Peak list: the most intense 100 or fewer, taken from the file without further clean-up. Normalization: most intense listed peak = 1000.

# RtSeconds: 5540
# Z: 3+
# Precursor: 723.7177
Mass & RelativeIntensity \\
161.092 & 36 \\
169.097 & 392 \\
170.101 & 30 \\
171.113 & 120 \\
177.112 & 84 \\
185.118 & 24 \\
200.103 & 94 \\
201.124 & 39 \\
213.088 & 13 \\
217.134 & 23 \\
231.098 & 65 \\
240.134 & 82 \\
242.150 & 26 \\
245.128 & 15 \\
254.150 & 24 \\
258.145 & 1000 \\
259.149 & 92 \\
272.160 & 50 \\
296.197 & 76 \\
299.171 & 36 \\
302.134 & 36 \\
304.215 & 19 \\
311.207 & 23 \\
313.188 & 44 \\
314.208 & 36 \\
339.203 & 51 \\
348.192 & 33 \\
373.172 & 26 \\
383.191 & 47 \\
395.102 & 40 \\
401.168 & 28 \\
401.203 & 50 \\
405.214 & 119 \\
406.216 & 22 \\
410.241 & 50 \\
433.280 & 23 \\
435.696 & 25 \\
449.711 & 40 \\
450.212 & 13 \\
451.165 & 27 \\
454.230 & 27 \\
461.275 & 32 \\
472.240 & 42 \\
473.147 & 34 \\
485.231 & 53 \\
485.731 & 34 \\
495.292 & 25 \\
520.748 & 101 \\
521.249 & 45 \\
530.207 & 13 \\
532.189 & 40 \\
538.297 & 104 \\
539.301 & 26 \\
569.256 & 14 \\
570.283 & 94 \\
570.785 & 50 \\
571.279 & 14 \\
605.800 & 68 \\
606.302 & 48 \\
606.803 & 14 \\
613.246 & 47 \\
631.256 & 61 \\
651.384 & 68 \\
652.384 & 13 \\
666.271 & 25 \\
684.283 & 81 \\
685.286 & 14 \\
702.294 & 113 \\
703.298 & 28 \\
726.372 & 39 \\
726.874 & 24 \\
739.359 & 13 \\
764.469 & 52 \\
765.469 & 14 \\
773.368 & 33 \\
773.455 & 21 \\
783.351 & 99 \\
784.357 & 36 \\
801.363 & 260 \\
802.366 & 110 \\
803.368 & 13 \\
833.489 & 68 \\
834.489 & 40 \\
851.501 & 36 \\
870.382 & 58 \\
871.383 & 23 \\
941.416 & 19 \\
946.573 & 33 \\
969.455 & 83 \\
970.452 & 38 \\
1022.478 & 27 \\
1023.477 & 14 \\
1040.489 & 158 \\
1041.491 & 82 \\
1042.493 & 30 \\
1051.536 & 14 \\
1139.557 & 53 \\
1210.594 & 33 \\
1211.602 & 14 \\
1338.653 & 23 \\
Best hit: AVTEADDVPAAVAQLISLFPAA
Reliability: 0.99
Chemical formula: C98H157N23O32
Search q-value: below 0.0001
Protein match: Thiamine monophosphate synthase (thiE, Q0KF30)
Residues: 357-378
Precursor neutral mass: 2168.131 Da
Stretches of unproven order: A1-V2, P9-A10, L15-L18
Fragment matches: 161.092 y2, 258.145 y3, 405.214 y4, 171.113 b2, 272.160 b3, 401.203 b4, 472.240 b5, 702.294 b7, 801.363 b8, 969.455 b10, 1040.489 b11, 1139.557 b12, 1210.594 b13, 1338.653 b14, 240.134 y3-18, 254.150 b3-18, 383.191 b4-18, 454.230 b5-18, 569.256 b6-18, 684.283 b7-18, 783.351 b8-18, 1022.478 b11-18, 773.368 a8, 169.097 int(PA), 200.103 int(AQ), 201.124 int(VT), 213.088 int(TE-18), 217.134 int(FP-28), 231.098 int(TE), 242.150 int(QL), 245.128 int(FP), 296.197 int(LIS-18), 299.171 int(VAQ), 302.134 int(TEA), 313.188 int(AQL), 314.208 int(LIS), 339.203 int(VPAA), 348.192 int(SLF), 401.168 int(ADDV), 410.241 int(PAAVA), 461.275 int(ISLF), 538.297 int(PAAVAQ), 170.101 int(PA) isotope, 259.149 y3 isotope, 406.216 y4 isotope, 539.301 int(PAAVAQ) isotope, 685.286 b7-18 isotope, 703.298 b7 isotope, 784.357 b8-18 isotope, 802.366 b8 isotope, 803.368 b8 2nd isotope, 970.452 b10 isotope, 1023.477 b11-18 isotope, 1041.491 b11 isotope, 1042.493 b11 2nd isotope, 1211.602 b13 isotope

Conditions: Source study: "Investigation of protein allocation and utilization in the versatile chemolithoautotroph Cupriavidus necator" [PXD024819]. Biological source: Cupriavidus necator H16. The sample: strain: H16 (DSM 428); genome: GCA_000009285.2; material: whole cells; setting: chemostat steady state; medium: minimal medium, ammonium limitation (fructose carbon source); dilution rate: 0.25 per hour. The enzyme used for digestion was trypsin. Instrument used: Q Exactive HF. Fragmentation used: HCD.